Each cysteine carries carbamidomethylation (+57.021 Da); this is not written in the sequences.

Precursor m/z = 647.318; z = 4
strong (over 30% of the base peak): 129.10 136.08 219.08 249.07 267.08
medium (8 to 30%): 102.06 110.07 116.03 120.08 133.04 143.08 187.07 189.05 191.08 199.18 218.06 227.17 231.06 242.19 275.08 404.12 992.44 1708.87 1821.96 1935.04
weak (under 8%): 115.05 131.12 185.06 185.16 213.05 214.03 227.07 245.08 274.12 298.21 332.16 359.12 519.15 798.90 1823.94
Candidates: {"SMIKGDTSGDYKKALLLLCGGEDD": 0.90}
Modified residues: only the fixed ones | Formula: C109H180N28O40S2 | Theoretical neutral mass: 2585.2353 Da | Intensity explained: 43% | Backbone bonds with an ion: 7 of 23 | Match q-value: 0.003 | Source protein: Annexin A5 (Anxa5, P48036) | Position in protein: 296-319 | Species: Mus musculus | Neutral mass: 2585.243 Da | Residues the ladder does not order: S1-M2, K4-D10, Y11-L16, C19-E22
Interpreted peaks: 249.07 [y2], 136.08 [immonium Y], 219.08 [b2], 191.08 [a2], 1821.96 [b17], 133.04 [immonium C(cam)], 102.06 [immonium E], 231.06 [y2-H2O], 116.03 [y1-H2O], 1708.87 [b16], 992.44 [b10], 275.08 [internal CGG], 1935.04 [b18], 404.12 [internal CGGE], 359.12 [internal GGED], 332.16 [b3], 298.21 [internal ALL]

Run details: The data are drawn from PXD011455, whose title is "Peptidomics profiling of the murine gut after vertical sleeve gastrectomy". Sample source (organism): Mus musculus. Recorded for this sample: extract: 80% acetonitrile supernatant, HLB solid phase extraction, reduced and alkylated peptides. Sample preparation did not include digestion with a protease. The spectra were recorded on Q Exactive.